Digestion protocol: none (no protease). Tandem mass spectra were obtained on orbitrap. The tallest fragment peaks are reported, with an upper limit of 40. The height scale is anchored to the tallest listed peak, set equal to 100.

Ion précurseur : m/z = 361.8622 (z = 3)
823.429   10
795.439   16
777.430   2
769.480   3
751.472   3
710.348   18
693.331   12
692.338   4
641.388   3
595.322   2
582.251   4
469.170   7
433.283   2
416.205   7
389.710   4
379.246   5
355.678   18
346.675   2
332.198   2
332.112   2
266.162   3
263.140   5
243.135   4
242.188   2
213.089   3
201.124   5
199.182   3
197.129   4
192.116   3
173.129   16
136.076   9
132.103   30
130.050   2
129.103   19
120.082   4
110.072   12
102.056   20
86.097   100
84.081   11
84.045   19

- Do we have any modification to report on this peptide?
  The answer is no.

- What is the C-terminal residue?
  Leucine or isoleucine, symbol L/I.

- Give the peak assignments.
  84.05: imm(E-H2O); 84.08: imm(K-NH3); 86.10: imm(L/I); 102.06: imm(E); 110.07: imm(H); 132.10: y1; 242.19: b2; 243.14: y2-H2O; 332.11: int SED; 346.68: b6-H2O++; 355.68: b6++; 379.25: b3; 469.17: int HSED; 595.32: b5; 692.34: b6-H2O; 710.35: b6; 795.44: a7; 823.43: b7

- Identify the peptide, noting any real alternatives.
  KLHSEDIEL
Confidence: high

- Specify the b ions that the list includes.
  b2, b3, b5, b6 and b7.

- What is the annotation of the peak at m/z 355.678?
  At m/z 355.678 the ion is b6++, which denotes the first 6 residues (KLHSED), charge 2+.